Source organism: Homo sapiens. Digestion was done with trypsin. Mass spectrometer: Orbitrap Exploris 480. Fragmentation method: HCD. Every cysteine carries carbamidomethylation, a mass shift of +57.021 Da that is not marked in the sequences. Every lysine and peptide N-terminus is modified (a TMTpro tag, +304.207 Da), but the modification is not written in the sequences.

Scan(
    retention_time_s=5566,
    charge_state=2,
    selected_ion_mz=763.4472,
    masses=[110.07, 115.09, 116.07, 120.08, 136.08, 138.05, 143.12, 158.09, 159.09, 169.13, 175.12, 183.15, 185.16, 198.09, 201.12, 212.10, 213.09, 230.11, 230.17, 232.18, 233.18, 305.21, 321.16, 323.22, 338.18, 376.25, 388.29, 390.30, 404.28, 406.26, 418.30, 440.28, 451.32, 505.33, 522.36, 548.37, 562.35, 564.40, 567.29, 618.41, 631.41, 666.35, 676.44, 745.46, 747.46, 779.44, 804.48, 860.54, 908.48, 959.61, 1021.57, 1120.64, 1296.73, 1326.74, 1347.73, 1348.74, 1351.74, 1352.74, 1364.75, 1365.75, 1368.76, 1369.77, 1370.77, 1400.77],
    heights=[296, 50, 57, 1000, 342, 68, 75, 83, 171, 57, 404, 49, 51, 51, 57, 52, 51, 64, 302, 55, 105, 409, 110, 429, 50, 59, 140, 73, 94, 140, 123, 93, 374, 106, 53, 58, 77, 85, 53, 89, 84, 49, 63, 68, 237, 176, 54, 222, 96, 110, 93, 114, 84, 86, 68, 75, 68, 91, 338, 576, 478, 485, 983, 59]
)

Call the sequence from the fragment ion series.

The precursor sits at m/z 763.4472 with charge 2+, so the neutral mass is 1524.880 Da.

Stepping through the y ions from the C-terminus, beginning from water plus a proton (19.018):
y1 175.12: +156.10 = R
y2 338.18: +163.06 = Y
y4 567.29: +229.11 = a mass that would fit Q + T
y5 666.35: +99.06 = V
y6 779.44: +113.09 = L/I
y7 908.48: +129.04 = E
y8 1021.57: +113.09 = L/I
y9 1120.64: +99.07 = V
Last y ion to MH+: 405.25 = T with the terminal +304.21

b ladder (N-terminus first), start = proton (1.007):
b1 406.26: +405.25 = T with the terminal +304.21
b2 505.33: +99.07 = V
b3 618.41: +113.08 = L/I
b4 747.46: +129.05 = E
b5 860.54: +113.08 = L/I
b6 959.61: +99.07 = V

From these steps alone: TVLELV<gap 229.11>YR. Mass does not tell L from I, so L stands for either.

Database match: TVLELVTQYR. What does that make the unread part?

229.11: TQ, 229.106 by calculation
Peptide mass: 1524.884 Da (calculated).

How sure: high
Annotated peaks: 175.12 y1; 338.18 y2; 567.29 y4; 666.35 y5; 779.44 y6; 908.48 y7; 1021.57 y8; 1120.64 y9; 406.26 b1; 505.33 b2; 618.41 b3; 747.46 b4; 860.54 b5; 959.61 b6; 158.09 y1-NH3; 321.16 y2-NH3; 136.08 imm. Y; 305.21 cleaved tag